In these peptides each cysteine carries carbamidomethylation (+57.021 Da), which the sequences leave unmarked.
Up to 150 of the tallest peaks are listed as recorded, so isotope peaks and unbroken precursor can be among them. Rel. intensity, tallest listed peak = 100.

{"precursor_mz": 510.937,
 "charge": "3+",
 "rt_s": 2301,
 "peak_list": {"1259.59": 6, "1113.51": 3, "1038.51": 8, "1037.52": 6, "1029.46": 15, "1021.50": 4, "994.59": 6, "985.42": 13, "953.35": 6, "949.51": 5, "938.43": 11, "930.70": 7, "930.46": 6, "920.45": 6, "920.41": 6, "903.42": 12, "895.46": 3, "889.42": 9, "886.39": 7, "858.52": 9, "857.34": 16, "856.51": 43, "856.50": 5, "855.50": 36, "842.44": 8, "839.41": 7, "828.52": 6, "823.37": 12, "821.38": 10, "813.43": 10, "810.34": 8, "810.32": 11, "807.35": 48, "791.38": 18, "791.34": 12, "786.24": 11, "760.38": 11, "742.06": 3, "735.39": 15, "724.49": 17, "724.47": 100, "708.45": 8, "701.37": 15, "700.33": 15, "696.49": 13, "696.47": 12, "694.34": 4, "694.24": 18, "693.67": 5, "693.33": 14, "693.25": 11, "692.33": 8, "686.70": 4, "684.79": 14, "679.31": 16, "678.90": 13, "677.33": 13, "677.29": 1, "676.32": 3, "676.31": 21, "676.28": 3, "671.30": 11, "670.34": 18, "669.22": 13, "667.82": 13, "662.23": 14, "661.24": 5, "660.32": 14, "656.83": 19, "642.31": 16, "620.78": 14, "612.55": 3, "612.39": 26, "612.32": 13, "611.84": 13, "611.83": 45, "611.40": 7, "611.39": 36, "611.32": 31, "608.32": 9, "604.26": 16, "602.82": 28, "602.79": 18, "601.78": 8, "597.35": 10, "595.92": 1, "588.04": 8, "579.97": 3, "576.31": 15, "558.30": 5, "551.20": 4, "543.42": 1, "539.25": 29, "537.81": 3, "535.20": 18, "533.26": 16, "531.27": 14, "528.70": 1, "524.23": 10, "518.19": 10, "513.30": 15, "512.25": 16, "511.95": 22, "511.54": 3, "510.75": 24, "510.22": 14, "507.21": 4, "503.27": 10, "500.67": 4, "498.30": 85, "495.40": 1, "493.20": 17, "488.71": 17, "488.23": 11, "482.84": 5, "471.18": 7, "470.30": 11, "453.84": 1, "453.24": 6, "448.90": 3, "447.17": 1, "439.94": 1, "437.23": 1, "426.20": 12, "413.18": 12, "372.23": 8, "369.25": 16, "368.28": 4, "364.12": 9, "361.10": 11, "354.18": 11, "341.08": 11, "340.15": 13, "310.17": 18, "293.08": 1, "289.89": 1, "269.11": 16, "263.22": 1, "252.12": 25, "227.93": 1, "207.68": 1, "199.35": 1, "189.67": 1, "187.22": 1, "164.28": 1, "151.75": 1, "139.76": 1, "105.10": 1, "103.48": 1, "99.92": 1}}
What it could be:
* RLVELLMHNDYK 99%
Monoisotopic mass: 1529.8024 Da; Explained intensity: 30%; Bonds covered: 7 of 11
Interpreted peaks: 310.17 is y2; 539.25 is y4; 676.31 is y5; 807.35 is y6; 920.41 is y7; 369.25 is b3; 498.30 is b4; 611.39 is b5; 724.47 is b6; 855.50 is b7; 611.32 is b10(2+); 602.82 is b10-NH3(2+); 470.30 is a4; 696.47 is a6; 611.83 is b10(2+) iso1

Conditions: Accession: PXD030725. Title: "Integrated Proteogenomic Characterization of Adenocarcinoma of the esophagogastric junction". The sample was prepared from Homo sapiens. Experimental condition: material: esophagogastric junction tissue. Protein cleavage by trypsin. Source instrument: autoflex.